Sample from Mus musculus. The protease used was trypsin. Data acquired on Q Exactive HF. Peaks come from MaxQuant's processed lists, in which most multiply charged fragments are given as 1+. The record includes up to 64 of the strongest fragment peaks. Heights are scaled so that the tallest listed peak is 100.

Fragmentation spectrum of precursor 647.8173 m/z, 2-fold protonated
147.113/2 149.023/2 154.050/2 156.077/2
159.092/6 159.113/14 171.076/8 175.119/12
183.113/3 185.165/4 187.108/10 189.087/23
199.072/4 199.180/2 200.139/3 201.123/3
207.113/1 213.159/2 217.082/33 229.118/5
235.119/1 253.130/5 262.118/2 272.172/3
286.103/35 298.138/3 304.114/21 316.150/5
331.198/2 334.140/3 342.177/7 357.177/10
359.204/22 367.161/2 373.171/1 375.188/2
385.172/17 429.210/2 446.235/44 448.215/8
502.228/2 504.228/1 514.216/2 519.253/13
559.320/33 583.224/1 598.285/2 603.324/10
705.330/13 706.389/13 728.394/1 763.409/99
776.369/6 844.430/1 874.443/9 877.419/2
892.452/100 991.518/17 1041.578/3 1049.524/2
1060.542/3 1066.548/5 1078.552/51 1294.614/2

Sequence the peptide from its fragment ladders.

The neutral mass of the precursor (m/z 647.8173, 2+) is 1293.620 Da.

y ions, from the C-terminus, starting at water plus a proton (19.018):
y1 175.119: +156.101 = R
y3 359.204: +184.085 = a gap (could be P + S, in either order)
y4 446.235: +87.031 = S
y5 559.320: +113.085 = L/I
y6 706.389: +147.069 = F
y7 763.409: +57.020 = G
y8 892.452: +129.043 = E
y9 991.518: +99.066 = V
y10 1078.552: +87.034 = S
Delta mass, final y ion to intact peptide (MH+): 216.08 = a gap (could be C + L/I, or D + T, or E + S, in either order)

Reading the b ions from the N-terminus, with a proton (1.007) as the start:
b2 217.082: +216.075 = a gap (could be C + L/I, or D + T, or E + S, in either order)
b3 304.114: +87.032 = S

Together the steps give (216.075 Da)SVEGFLS(184.085 Da)R, with each open stretch written as its mass. Read L as L or I.

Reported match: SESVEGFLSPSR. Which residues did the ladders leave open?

SE accounts for the 216.075 gap (calc. 216.075).
PS accounts for the 184.085 gap (calc. 184.085).
The whole peptide comes to 1293.620 Da, against 1293.620 measured.

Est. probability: 99%
Assigned peaks: 175.119 y1; 359.204 y3; 446.235 y4; 559.320 y5; 706.389 y6; 763.409 y7; 892.452 y8; 991.518 y9; 1078.552 y10; 217.082 b2; 304.114 b3; 342.177 y3-17; 429.210 y4-17; 874.443 y8-18; 1060.542 y10-18; 199.072 b2-18; 286.103 b3-18; 385.172 b4-18; 514.216 b5-18; 189.087 a2; 159.113 int(SV-28); 183.113 int(LS-18); 187.108 int(SV); 201.123 int(LS); 229.118 int(VE); 298.138 int(ESV-18); 316.150 int(ESV); 334.140 int(EGF); 373.171 int(SVEG)